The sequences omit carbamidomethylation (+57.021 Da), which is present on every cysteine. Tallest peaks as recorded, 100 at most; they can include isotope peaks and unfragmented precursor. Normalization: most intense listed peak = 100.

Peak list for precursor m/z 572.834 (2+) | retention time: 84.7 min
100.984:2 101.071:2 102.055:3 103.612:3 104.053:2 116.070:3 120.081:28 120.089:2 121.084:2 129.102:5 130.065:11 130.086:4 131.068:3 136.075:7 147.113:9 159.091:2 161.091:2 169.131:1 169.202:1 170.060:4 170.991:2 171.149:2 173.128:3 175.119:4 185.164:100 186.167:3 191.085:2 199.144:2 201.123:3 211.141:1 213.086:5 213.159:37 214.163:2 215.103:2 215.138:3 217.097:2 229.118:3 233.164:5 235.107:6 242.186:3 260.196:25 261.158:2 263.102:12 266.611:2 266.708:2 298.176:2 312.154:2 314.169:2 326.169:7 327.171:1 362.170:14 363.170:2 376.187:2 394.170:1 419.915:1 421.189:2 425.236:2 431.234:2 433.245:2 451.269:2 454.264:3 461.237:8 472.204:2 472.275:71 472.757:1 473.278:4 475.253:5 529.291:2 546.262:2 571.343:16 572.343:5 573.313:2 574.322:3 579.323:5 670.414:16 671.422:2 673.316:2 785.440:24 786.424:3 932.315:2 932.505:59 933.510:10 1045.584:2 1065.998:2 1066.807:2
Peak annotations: 147.113: y1; 260.196: y2; 472.275: y4; 670.414: y6; 785.440: y7; 932.505: y8; 1045.584: y9; 213.159: b2; 475.253: b4; 129.102: y1-18; 130.086: y1-17; 242.186: y2-18; 454.264: y4-18; 185.164: a2; 171.149: int. VV-28; 199.144: int. VV; 201.123: int. DI-28; 213.086: int. PD; 215.103: int. DV; 229.118: int. DI; 233.164: int. IF-28; 235.107: int. FD-28; 261.158: int. IF; 263.102: int. FD; 312.154: int. VPD; 314.169: int. DVV; 326.169: int. PDI; 362.170: int. FDV; 376.187: int. IFD; 425.236: int. VPDI; 461.237: int. FDVV; 120.081: imm. F; 121.084: imm. F isotope; 186.167: a2 isotope; 214.163: b2 isotope; 327.171: int. PDI isotope; 363.170: int. FDV isotope; 473.278: y4 isotope; 671.422: y6 isotope; 933.510: y8 isotope
Peptide: VIFDVVPDIK, 99%
PTMs: none; Bond coverage: 7 of 9; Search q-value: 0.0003; Measured neutral mass: 1143.653 Da

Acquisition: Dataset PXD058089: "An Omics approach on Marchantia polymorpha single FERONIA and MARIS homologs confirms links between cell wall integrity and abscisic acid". In terms of species, the sample is from Marchantia polymorpha. The sample: run type: fraction series; material: thallus with rhizoids; pooled conditions: Tak-1, Tak-2, Mpfer-1, Mpmri-1; extract: strong cation exchange fractionation; fraction: SCX fraction 6. Protein digestion was performed with trypsin. Measured on Q Exactive Plus (HCD).